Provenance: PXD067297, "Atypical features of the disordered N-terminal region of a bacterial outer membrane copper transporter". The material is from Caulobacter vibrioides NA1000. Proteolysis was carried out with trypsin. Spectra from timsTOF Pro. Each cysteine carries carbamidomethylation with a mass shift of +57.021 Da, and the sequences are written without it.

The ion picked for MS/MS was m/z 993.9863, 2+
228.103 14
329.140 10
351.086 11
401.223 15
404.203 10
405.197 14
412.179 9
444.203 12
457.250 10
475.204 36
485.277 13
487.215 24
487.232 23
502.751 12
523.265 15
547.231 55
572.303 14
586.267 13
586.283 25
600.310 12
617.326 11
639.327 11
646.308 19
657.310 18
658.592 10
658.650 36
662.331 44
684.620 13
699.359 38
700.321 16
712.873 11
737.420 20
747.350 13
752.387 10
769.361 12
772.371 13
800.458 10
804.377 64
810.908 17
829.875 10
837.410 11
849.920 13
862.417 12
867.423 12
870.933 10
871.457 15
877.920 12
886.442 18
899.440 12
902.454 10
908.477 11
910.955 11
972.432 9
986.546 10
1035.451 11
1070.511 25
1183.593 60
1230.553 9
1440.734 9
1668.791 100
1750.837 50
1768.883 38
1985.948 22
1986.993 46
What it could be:
1) MVAVTHMSNVLGTVNDVAE	85%
PTMs: none | Protein match: Cysteine desulfurase (CCNA_01936, A0A0H3CAQ0) | Measured neutral mass: 1985.958 Da | Order taken from the database: M1-V4, T5-H6, M7-V10, N15-V17, A18-E19
Fragment annotation: 547.231 is y5 | 646.308 is y6 | 747.350 is y7 | 804.377 is y8 | 401.223 is b4 | 639.327 is b6 | 1070.511 is b10 | 1183.593 is b11 | 1440.734 is b14 | 1768.883 is b17 | 899.440 is y9-H2O | 1668.791 is y16-NH3 | 662.331 is b13-H2O^2+ | 1750.837 is b17-H2O